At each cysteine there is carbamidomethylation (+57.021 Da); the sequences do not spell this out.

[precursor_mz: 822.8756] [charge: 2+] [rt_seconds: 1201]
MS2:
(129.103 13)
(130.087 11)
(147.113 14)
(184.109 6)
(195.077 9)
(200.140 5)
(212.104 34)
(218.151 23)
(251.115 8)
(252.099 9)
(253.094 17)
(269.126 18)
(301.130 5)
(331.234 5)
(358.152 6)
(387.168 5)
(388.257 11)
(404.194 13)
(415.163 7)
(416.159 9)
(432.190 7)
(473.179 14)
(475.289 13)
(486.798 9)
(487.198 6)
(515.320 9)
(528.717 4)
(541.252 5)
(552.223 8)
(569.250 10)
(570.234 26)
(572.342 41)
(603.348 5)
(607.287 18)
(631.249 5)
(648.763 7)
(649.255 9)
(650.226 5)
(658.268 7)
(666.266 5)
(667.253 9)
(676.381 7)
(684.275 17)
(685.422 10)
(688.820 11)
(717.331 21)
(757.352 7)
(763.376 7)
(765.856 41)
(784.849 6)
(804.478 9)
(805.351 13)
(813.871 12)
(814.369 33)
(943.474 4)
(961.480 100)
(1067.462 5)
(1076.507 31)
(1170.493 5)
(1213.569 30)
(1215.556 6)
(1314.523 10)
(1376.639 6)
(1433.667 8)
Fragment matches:
129.103 → y1-H2O
130.087 → y1-NH3
147.113 → y1
184.109 → a2
195.077 → b2-NH3
200.140 → y2-H2O
212.104 → b2
218.151 → y2
251.115 → b3-H2O
252.099 → b3-NH3
253.094 → internal HD
269.126 → b3
301.130 → internal YH
331.234 → y3
358.152 → internal GYH
388.257 → y4
404.194 → a4
415.163 → b4-NH3
416.159 → internal YHD
432.190 → b4
473.179 → internal GYHD
475.289 → y5
487.198 → internal PTCQ
541.252 → a5
552.223 → b5-NH3
569.250 → b5
570.234 → internal PGYHD
603.348 → y6
607.287 → y11 2+
631.249 → internal PTCQSG
648.763 → b12-H2O 2+
649.255 → b12-NH3 2+
666.266 → b6-H2O
667.253 → b6-NH3
684.275 → b6
688.820 → y12 2+
717.331 → y13 2+
763.376 → y7
765.856 → y14 2+
813.871 → prec-H2O 2+
814.369 → prec-NH3 2+
943.474 → y9-H2O
961.480 → y9
1076.507 → y10
1213.569 → y11
1314.523 → b12
1376.639 → y12
Possible peptides:
* NPGYHDPTCQSGLAK | 99%
Molecular formula: C69H105N21O24S
Mass error: +0.3 ppm
Explained intensity: 82%
Cleavages seen: 13 of 14
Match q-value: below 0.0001
Protein's organism: Gibberella zeae
Neutral mass: 1643.737 Da

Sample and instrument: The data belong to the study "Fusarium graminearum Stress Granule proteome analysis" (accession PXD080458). Biological source: Fusarium graminearum. Sample details: extract: stress granule-enriched fraction. Digestion was done with trypsin. Instrument | Q Exactive.